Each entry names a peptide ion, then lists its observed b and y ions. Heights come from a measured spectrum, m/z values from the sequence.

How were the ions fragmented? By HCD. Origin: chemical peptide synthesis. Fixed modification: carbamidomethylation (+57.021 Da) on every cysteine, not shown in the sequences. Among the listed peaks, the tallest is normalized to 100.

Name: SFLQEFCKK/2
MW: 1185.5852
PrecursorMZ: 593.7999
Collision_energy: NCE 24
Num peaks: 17
147.113 13 y1
235.108 57 b2
275.208 7 y2
348.192 22 b3
420.208 9 y6++
435.238 12 y3
476.250 5 b4
476.750 100 y7++
550.284 19 y8++
582.307 24 y4
605.293 7 b5
711.349 42 y5
752.361 4 b6
839.408 62 y6
912.392 3 b7
952.492 58 y7
1040.487 2 b8

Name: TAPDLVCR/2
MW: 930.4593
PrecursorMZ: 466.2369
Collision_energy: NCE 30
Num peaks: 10
173.092 10 b2
175.119 9 y1
335.150 4 y2
380.195 100 y6++
415.713 3 y7++
434.218 11 y3
498.256 1 b5
547.302 14 y4
662.329 15 y5
759.382 24 y6

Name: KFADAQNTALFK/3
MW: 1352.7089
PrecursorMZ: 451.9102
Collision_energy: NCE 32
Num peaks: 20
147.113 55 y1
204.136 1 y3++
267.140 1 b5++
276.171 25 b2
290.179 1 y5++
294.181 100 y2
347.208 26 b3
388.190 1 b7++
407.265 50 y3
411.229 1 y7++
438.714 3 b8++
462.235 77 b4
478.302 53 y4
533.272 44 b5
579.350 31 y5
661.330 18 b6
693.393 37 y6
775.373 6 b7
876.421 1 b8
947.458 1 b9

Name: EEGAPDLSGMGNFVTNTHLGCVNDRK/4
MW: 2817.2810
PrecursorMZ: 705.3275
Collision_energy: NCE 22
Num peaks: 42
147.113 1 y1
152.111 1 y2++
259.092 8 b2
303.214 2 y2
316.114 5 b3
387.151 13 b4
396.195 1 y6++
424.706 1 y7++
472.233 2 y12+++
505.256 3 y13+++
549.777 1 y9++
554.279 4 y14+++
592.293 3 y15+++
599.231 5 b6
600.301 2 y10++
611.300 7 y16+++
654.981 4 y17+++
657.323 5 y11++
673.988 11 y18+++
702.998 17 y19+++
707.846 34 y12++
712.315 8 b7
740.693 4 y20+++
757.381 32 y13++
779.035 2 y21+++
799.347 3 b8
811.386 100 y22+++
830.915 12 y14++
835.065 1 y23+++
848.404 3 y7
854.073 5 y24+++
856.368 11 b9
887.936 9 y15++
916.447 23 y16++
981.967 3 y17++
987.409 2 b10
1010.478 7 y18++
1044.430 1 b11
1053.994 5 y19++
1110.536 2 y20++
1158.473 3 b12
1305.542 1 b13

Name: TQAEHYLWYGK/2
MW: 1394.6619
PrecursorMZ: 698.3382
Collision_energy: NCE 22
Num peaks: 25
147.113 17 y1
204.134 73 y2
230.114 100 b2
301.151 34 b3
367.198 66 y3
430.193 22 b4
483.745 7 y7++
515.243 2 b8++
548.267 3 y8++
553.277 41 y4
567.252 25 b5
583.785 62 y9++
596.775 4 b9++
625.285 4 b10++
647.814 19 y10++
666.361 24 y5
730.315 23 b6
829.424 29 y6
843.400 38 b7
966.483 41 y7
1029.479 44 b8
1095.526 24 y8
1166.563 79 y9
1192.542 40 b9
1249.564 14 b10

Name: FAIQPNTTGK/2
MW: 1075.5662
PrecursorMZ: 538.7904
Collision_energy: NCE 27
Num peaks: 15
147.113 6 y1
204.134 3 y2
219.113 34 b2
305.182 4 y3
332.197 12 b3
373.196 1 y7++
406.230 2 y4
429.738 8 y8++
460.255 7 b4
520.273 3 y5
617.325 100 y6
745.384 19 y7
772.399 1 b7
858.468 28 y8
929.505 10 y9